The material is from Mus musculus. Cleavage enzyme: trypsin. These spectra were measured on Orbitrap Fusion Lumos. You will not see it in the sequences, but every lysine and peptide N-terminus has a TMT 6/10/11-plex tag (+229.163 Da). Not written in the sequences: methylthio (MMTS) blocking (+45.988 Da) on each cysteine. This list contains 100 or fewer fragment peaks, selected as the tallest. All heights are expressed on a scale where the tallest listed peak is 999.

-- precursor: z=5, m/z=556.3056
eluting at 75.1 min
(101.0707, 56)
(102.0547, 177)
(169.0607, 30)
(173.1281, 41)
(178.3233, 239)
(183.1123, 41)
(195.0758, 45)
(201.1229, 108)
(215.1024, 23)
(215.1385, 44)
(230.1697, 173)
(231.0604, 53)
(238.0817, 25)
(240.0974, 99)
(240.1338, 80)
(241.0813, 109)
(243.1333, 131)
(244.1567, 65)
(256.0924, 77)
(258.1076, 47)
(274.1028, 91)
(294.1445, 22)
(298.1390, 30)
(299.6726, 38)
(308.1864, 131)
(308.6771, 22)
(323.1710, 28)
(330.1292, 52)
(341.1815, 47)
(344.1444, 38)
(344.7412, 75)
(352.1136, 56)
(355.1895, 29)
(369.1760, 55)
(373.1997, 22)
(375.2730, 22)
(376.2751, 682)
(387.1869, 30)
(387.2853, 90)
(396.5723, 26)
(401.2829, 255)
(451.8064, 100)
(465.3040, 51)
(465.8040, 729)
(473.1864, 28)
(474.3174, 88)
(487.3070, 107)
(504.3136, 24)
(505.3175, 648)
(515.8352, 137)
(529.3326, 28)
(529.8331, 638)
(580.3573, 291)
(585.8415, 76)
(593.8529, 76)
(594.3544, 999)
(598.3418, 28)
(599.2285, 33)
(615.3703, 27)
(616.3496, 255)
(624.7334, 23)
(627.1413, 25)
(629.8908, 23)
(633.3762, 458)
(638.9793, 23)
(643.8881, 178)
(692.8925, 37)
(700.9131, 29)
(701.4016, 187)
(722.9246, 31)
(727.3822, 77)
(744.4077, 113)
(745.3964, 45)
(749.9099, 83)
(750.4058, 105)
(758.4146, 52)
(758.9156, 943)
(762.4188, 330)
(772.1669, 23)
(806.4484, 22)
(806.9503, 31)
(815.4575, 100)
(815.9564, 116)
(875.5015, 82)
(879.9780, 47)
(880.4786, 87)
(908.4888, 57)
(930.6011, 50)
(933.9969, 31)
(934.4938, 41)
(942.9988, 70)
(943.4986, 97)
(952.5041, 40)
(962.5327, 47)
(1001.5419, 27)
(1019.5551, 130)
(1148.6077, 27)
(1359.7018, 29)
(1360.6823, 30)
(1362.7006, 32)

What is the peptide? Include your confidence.
- TKLEQQ[+0.9840]VDDLEGSLEQEK [0.95]

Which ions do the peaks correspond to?
101.0707 is immonium Q, 102.0547 is immonium E, 173.1281 is int. SL-CO, 183.1123 is int. SL-H2O, 201.1229 is int. SL, 215.1024 is int. VD, 215.1385 is int. LE-CO, 230.1697 is intact tag, 231.0604 is int. DD, 240.0974 is int. EQ-H2O, 243.1333 is int. LE, 244.1567 is y2-H2O²⁺, 256.0924 is int. EGS-H2O, 258.1076 is int. EQ, 274.1028 is int. EGS, 308.1864 is y3-H2O²⁺, 308.6771 is y3-NH3²⁺, 330.1292 is int. VDD, 344.1444 is int. Q[+0.9840]VD, 344.7412 is b2²⁺, 373.1997 is y4-NH3²⁺, 376.2751 is y1, 387.1869 is int. LEGS, 401.2829 is b3²⁺, 465.8040 is b4²⁺, 473.1864 is int. DDLE, 487.3070 is y2-H2O, 505.3175 is y2, 529.8331 is b5²⁺, 585.8415 is b6-NH3²⁺, 594.3544 is b6²⁺, 615.3703 is y3-H2O, 616.3496 is y3-NH3, 633.3762 is y3, 643.8881 is b7²⁺, 692.8925 is b8-NH3²⁺, 701.4016 is b8²⁺, 744.4077 is y4-H2O, 745.3964 is y4-NH3, 749.9099 is b9-H2O²⁺, 750.4058 is b9-NH3²⁺, 758.9156 is b9²⁺, 762.4188 is y4, 806.4484 is b10-H2O²⁺, 806.9503 is b10-NH3²⁺, 815.4575 is b10²⁺, 815.9564 is b10²⁺ isotope, 875.5015 is y5, 879.9780 is b11²⁺, 880.4786 is b11²⁺ isotope, 908.4888 is b12²⁺, 930.6011 is b4, 942.9988 is b13-H2O²⁺, 943.4986 is b13-NH3²⁺, 962.5327 is y6, 1001.5419 is y7-H2O, 1019.5551 is y7, 1148.6077 is y8

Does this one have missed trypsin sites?
Missed cleavage count: 1; located after K2.

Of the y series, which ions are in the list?
y1, y2, y3, y4, y5, y6, y7 and y8.

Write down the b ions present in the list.
b2, b3, b4, b5, b6, b7, b8, b9, b10, b11 and b12.